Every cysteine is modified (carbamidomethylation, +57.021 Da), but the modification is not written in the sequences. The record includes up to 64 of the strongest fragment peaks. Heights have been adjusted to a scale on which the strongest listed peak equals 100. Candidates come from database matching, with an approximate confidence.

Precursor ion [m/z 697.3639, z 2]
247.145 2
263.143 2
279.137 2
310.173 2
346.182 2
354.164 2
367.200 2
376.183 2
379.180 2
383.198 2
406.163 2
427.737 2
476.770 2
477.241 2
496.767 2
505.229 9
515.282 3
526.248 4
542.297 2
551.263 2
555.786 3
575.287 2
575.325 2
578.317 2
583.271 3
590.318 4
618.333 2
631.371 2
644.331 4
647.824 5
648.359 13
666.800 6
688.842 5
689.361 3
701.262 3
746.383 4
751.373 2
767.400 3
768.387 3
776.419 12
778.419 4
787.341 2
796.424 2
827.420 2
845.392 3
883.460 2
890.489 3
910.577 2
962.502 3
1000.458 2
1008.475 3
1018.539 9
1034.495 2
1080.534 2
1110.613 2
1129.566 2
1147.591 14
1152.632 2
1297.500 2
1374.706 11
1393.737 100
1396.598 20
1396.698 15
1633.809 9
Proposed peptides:
#1 VFEELQATDK[hydroxyisobutyryl]K (60%)
#2 VFEELQATDKK[hydroxyisobutyryl] (25%)
These differ only in where the modification sits.
Protein match: Nuclear pore complex protein Nup107 (Nup107, Q8BH74)
Location: 493-503
Protein's organism: Mus musculus
Observed mass: 1392.713 Da
Annotated peaks under the best match:
1147.591  y9+
648.359  y5+
776.419  y6+
1018.539  y8+
505.229  b4+
688.842  precursor-NH3++
647.824  y10++
746.383  b6+
376.183  b3+
1129.566  y9-H2O+
406.163  internal-FEE
247.145  b2+

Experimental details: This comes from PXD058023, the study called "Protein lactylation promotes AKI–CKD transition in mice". Sample source (organism): Mus musculus. Recorded for this sample: material: kidney. enzyme=trypsin. Measured on timsTOF Pro. Multiply charged fragments may be listed at their singly charged m/z, since the data were charge-deconvoluted.